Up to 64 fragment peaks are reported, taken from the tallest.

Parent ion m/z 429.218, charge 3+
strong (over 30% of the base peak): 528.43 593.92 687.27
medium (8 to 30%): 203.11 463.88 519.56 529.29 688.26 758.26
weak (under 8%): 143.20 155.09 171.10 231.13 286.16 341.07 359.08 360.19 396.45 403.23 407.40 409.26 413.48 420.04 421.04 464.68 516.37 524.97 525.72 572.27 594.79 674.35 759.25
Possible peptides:
- VMELC(+57.02)HIAANK (very strong, 99%)
Calculated mass: 1284.6319 Da
Bonds covered: 6 of 10
Observed mass: 1284.632 Da
Order taken from the database: C5-H6, A8-K11
Annotated peaks:
403.23  y4
516.37  y5
407.40  y7^2+
463.88  y8^2+
528.43  y9^2+
593.92  y10^2+
396.45  y10^3+
231.13  b2
519.56  y9-H2O^2+
203.11  a2

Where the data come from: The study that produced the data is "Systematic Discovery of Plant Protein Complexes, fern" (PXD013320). Sample from Ceratopteris richardii. The sample: run type: fraction series; material: frond extract; extract: native extract, size exclusion chromatography. Digest: trypsin. Run on Orbitrap Fusion. Fragment tolerance: 0.5 m/z.